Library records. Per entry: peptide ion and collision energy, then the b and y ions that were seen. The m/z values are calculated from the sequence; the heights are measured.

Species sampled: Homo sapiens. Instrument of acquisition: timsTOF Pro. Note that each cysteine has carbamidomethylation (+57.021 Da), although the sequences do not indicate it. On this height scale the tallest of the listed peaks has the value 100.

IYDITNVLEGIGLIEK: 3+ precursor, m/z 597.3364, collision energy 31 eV
<peaks>
  559.345   100 = y(5)
  277.155   98 = b(2)
  720.356   90 = b(6)
  858.493   82 = y(8)
  819.425   71 = b(7)
  971.577   64 = y(9)
  502.324   49 = y(4)
  389.239   48 = y(3)
  932.509   48 = b(8)
  392.182   39 = b(3)
  729.451   30 = y(7)
</peaks>

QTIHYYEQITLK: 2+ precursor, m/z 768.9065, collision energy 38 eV
<peaks>
  731.430   100 = y(6)
  1057.556   76 = y(8)
  894.493   60 = y(7)
  480.257   49 = b(4)
  643.320   49 = b(5)
  1307.699   44 = y(10)
  806.383   41 = b(6)
  1194.615   37 = y(9)
  361.245   34 = y(3)
  602.387   34 = y(5)
  1063.484   34 = b(8)
  935.426   30 = b(7)
</peaks>

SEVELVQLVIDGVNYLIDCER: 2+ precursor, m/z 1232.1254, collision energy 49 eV
<peaks>
  692.303   100 = y(5)
  579.219   89 = y(4)
  464.192   79 = y(3)
  1110.641   76 = b(10)
  968.451   75 = y(7)
  558.277   74 = b(5)
  1225.667   72 = b(11)
  805.387   67 = y(6)
  1238.583   65 = y(10)
  1381.757   59 = b(13)
  898.488   58 = b(8)
  316.150   54 = b(3)
  785.404   50 = b(7)
  997.556   50 = b(9)
  1565.763   50 = y(13)
  445.193   49 = b(4)
  657.345   46 = b(6)
  1353.610   45 = y(11)
  1082.494   42 = y(8)
  1678.847   38 = y(14)
  1466.694   16 = y(12)
</peaks>

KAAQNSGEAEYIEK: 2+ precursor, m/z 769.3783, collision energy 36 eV
<peaks>
  513.278   100 = b(5)
  600.310   73 = b(6)
  681.345   69 = y(5)
  1139.521   65 = y(10)
  1262.601   57 = b(12)
  271.176   51 = b(3)
  552.303   48 = y(4)
  986.454   46 = b(10)
  1149.517   43 = b(11)
</peaks>

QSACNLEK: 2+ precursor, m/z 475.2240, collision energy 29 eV
<peaks>
  663.313   100 = y(5)
  503.282   56 = y(4)
  287.135   49 = b(3)
  734.350   49 = y(6)
  561.209   48 = b(5)
  821.382   44 = y(7)
  389.239   37 = y(3)
  447.166   33 = b(4)
  276.155   31 = y(2)
  674.293   4 = b(6)
</peaks>